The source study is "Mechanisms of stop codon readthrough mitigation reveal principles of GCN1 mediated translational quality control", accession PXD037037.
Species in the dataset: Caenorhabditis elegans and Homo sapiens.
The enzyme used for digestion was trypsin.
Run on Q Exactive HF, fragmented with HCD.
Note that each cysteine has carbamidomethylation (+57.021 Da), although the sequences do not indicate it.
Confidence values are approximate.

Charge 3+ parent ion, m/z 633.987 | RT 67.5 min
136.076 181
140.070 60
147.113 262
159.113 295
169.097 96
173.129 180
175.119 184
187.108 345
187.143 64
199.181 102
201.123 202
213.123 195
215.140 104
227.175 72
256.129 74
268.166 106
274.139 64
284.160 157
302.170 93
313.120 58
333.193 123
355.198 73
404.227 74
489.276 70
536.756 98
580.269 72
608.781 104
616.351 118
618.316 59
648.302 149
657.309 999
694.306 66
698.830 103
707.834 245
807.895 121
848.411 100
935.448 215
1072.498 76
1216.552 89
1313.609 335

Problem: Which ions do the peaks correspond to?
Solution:
175.119 y1 +R
489.276 y4 +SIN
618.316 y5 +E
848.411 y7 +TE
935.448 y8 +S
1072.498 y9 +H
536.756 y9 2+
580.269 y10 2+ +S
1216.552 y11 +G
608.781 y11 2+
1313.609 y12 +P
657.309 y12 2+
707.834 y13 2+ +T
807.895 y15 2+ +SI
187.108 b2 +VS
648.302 y12-H2O 2+
698.830 y13-H2O 2+
169.097 b2-H2O
268.166 b3-H2O
355.198 b4-H2O
159.113 a2
173.129 int SI-CO
187.143 int IT-CO
201.123 int SI
215.140 int IT
256.129 int TPG
274.139 int SVS
284.160 int SIT-H2O
302.170 int SIT

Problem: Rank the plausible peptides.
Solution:
1) VSVSITPGSHSTEESINR, confident, 99%

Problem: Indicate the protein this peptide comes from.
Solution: MIP18 family protein F45G2.10 (F45G2.10, O62252, Caenorhabditis elegans), residues 114 to 131.

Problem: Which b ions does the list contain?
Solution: b2.